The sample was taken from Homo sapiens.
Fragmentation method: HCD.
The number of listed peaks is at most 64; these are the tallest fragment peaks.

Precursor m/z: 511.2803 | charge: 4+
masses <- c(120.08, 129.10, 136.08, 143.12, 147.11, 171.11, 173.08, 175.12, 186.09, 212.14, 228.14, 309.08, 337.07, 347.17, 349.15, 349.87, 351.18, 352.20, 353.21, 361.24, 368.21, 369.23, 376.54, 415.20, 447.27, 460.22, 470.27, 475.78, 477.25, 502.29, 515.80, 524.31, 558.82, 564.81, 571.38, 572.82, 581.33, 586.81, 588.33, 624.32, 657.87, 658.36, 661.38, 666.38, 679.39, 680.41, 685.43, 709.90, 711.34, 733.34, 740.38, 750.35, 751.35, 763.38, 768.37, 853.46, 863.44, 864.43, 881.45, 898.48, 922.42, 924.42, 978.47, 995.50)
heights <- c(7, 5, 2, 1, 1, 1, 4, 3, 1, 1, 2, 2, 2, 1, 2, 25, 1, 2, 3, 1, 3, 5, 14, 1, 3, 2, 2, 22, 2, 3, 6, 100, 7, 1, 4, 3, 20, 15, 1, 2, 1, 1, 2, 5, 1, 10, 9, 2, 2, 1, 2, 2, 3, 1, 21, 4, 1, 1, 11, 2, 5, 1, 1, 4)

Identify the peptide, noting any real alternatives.
1. KYGQFSGLNPGGRPITPPR, 99%

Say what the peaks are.
175.12 y(1) +R, 369.23 y(3) +PP, 470.27 y(4) +T, 680.41 y(6) +PI, 447.27 y(8)^2 +GR, 475.78 y(9)^2 +G, 524.31 y(10)^2 +P, 349.87 y(10)^3, 581.33 y(11)^2 +N, 666.38 y(13)^2 +GL, 709.90 y(14)^2 +S, 624.32 b(5), 711.34 b(6) +S, 768.37 b(7) +G, 881.45 b(8) +L, 995.50 b(9) +N, 352.20 y(3)-NH3, 515.80 y(10)-NH3^2, 572.82 y(11)-NH3^2, 657.87 y(13)-NH3^2, 460.22 b(4)-NH3, 347.17 b(6)-H2O^2, 750.35 b(7)-H2O, 751.35 b(7)-NH3, 863.44 b(8)-H2O, 864.43 b(8)-NH3, 978.47 b(9)-NH3, 740.38 a(7), 853.46 a(8), 143.12 GL-CO internal, 171.11 GL internal, 186.09 GQ internal, 228.14 LN internal, 349.15 YGQ internal, 368.21 PGGR internal, 120.08 Imm-F, 136.08 Imm-Y

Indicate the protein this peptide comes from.
Serine/threonine-protein phosphatase PP1-alpha catalytic subunit (PPP1CA, P62136), residues 305 to 323.